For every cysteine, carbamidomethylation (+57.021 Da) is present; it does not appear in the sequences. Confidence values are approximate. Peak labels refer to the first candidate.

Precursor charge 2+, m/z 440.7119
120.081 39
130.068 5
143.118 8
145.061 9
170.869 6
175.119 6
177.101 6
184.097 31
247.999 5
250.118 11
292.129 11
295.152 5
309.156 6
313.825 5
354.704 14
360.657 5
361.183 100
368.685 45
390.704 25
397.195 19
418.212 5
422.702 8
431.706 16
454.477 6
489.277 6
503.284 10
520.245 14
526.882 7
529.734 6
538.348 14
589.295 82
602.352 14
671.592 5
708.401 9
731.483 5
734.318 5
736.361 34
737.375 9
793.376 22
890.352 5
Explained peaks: 361.183 -> y3, 589.295 -> y4, 368.685 -> y5^2+, 120.081 -> Imm-F, 736.361 -> y5, 793.376 -> y6, 397.195 -> y6^2+, 431.706 -> p-H2O^2+, 520.245 -> b4, 292.129 -> b3, 145.061 -> b2, 175.119 -> y1, 295.152 -> y4^2+
Candidates, best first:
1. SGFK(+100.02)GER	90%
PTMs: succinylation on K4; Theoretical neutral mass: 879.4086 Da; Share of listed intensity explained: 63%; Cleavages seen: 5 of 6; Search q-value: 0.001; From protein: Malate dehydrogenase, mitochondrial (MDH1, P17505); Residues: 258-264; Cleavage: one end was not made by the enzyme; Stretches of unproven order: G5-E6

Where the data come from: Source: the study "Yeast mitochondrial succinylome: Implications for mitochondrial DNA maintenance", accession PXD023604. The sample under study is from Saccharomyces cerevisiae. The sample: material: mitochondria (mitoplasts); genotype: wild type; extract: anti-succinyllysine enrichment. Digested with trypsin. Fragmentation was carried out by HCD, with LTQ Orbitrap Elite as the instrument.